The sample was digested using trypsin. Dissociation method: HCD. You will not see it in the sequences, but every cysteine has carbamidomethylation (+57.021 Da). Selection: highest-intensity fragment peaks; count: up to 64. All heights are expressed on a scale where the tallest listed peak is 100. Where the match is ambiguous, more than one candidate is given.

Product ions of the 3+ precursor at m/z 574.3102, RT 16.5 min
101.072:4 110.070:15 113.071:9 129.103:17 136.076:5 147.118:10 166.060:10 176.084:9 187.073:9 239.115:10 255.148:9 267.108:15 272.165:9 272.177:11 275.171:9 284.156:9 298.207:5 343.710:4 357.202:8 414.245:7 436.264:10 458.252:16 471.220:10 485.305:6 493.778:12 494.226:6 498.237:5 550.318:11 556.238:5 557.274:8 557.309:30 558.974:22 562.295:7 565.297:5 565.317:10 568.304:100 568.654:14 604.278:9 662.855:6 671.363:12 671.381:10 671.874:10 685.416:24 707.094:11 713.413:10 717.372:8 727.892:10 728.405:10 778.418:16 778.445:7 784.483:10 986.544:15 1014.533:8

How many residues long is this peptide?
It contains 14 residues.

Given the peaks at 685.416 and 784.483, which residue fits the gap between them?
Here the gap is 99.067, a match for valine (V) with its residue mass of 99.068.

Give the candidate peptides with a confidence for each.
(fo)-HTLNQIDSVKVWPR (fairly confident, 85%)

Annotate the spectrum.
{"imm Q": 101.072, "imm H": 110.070, "b1+": 166.060, "a2+": 239.115, "y2-NH3+": 255.148, "b2+": 267.108, "y7++": 436.264, "y3+": 458.252, "internal-NQID": 471.220, "y8++": 493.778, "b4+": 494.226, "y9++": 550.318, "y4+": 557.309, "precursor-H2O+++": 568.304, "b5-H2O+": 604.278, "y11-NH3++": 662.855, "y11++": 671.363, "y5+": 685.416, "b6-H2O+": 717.372, "y13++": 778.445, "y6+": 784.483, "y8+": 986.544}

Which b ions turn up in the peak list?
b1, b2 and b4.